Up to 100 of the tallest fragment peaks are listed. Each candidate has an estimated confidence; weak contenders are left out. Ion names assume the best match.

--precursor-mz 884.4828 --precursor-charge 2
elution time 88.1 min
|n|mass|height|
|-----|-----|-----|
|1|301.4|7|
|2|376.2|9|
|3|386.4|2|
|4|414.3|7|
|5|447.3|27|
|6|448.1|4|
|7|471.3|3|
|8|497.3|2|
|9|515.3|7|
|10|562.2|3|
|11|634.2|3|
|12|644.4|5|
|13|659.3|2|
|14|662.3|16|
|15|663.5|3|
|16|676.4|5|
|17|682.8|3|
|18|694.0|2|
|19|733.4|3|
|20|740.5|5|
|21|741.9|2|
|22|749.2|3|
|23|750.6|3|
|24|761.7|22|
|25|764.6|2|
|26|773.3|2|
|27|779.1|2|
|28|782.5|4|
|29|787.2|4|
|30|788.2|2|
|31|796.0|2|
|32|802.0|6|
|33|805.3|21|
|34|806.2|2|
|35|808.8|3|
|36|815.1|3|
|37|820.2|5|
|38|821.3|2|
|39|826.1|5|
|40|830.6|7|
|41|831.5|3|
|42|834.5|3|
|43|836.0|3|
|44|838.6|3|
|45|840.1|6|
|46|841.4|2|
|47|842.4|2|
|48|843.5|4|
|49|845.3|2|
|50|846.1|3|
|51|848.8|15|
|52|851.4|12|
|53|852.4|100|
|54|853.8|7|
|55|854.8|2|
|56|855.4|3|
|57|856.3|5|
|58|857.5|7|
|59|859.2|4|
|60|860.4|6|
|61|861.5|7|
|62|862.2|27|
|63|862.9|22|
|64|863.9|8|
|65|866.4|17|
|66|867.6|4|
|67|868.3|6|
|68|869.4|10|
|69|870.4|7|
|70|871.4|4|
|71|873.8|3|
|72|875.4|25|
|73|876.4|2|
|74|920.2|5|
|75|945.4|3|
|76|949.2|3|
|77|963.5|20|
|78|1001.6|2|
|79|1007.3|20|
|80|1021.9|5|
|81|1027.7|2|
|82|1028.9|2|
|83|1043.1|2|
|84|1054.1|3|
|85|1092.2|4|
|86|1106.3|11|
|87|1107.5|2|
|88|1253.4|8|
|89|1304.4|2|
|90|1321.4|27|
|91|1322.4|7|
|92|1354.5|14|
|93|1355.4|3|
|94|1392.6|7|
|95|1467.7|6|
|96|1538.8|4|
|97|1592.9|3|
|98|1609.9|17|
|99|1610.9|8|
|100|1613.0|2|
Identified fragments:
- 1321.4: b10
- 447.3: y2
- 875.4: p-H2O^2
- 805.3: y5
- 1007.3: y7
- 963.5: b7
- 662.3: b4
- 1354.5: y10
- 1106.3: y8
- 376.2: y1
- 1253.4: y9
- 414.3: b2
- 1322.4: b10 iso1
- 515.3: b3
- 1392.6: b11
- 1467.7: y11
- 676.4: y4
- 644.4: b4-H2O
- 787.2: y5-H2O
- 448.1: y2 iso1
- 634.2: a4
- 733.4: a5
- 663.5: b4 iso1
- 945.4: b7-H2O
- 562.2: y3
- 1355.4: y10 iso1
- 788.2: y5-H2O iso1
- 806.2: y5 iso1
- 497.3: b3-H2O
- 659.3: y4-NH3
Matches:
1. (+229.16)-AITFVSDENDAK(+229.16) - 99%
Mods: a TMT 6/10/11-plex tag on the N-terminus and a TMT 6/10/11-plex tag on K12
Precursor error: +3.1 ppm
Matched intensity: 37%
Measured neutral mass: 1766.951 Da
Cleavage: one end was not made by the enzyme
Residues the ladder does not order: S6-D7

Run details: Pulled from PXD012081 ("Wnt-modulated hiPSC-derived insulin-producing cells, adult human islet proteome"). The sample analysed here came from Homo sapiens. Experimental condition: run type: fraction series; material: hiPSC-derived pancreatic endocrine cells and adult pancreatic islets (mixed in TMT pool); extract: basic pH reversed-phase peptide fraction. The digestion used trypsin. Fragment spectra were generated by CID and measured on Orbitrap Fusion. Expect fragment mass errors of up to 0.5 m/z.